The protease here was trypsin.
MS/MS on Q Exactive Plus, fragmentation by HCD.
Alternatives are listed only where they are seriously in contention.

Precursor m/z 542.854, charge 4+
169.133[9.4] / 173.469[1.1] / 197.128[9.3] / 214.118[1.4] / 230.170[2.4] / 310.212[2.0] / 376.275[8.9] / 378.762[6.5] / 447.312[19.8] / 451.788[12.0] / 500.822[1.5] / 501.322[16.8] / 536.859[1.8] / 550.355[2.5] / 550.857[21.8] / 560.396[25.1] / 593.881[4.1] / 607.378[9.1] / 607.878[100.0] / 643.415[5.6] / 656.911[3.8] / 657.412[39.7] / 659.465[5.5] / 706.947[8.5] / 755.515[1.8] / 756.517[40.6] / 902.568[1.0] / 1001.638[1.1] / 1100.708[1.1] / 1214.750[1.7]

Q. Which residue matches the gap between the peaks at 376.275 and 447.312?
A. Taking the difference yields 71.037, in agreement with alanine (A), residue mass 71.037.

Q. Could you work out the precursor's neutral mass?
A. A neutral mass of 2167.387 Da follows from (m/z − 1.00728) × 4.

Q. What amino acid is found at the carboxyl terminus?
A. K = lysine.

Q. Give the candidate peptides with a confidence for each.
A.
1. (+229.16)-K(+229.16)LSDVVNVVPVIAK(+229.16) (confidence 99%)

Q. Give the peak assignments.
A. 376.275 [y1]; 447.312 [y2]; 560.396 [y3]; 659.465 [y4]; 756.517 [y5]; 378.762 [y5^2]; 902.568 [b4]; 451.788 [b4^2]; 1001.638 [b5]; 501.322 [b5^2]; 1100.708 [b6]; 550.857 [b6^2]; 1214.750 [b7]; 607.878 [b7^2]; 657.412 [b8^2]; 706.947 [b9^2]; 169.133 [int VP-CO]; 197.128 [int VP]; 214.118 [int VN]; 310.212 [int PVI]; 230.170 [cleaved tag]

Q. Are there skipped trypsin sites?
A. Missed sites: 1, after K1.

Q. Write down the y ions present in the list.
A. y1, y2, y3, y4 and y5.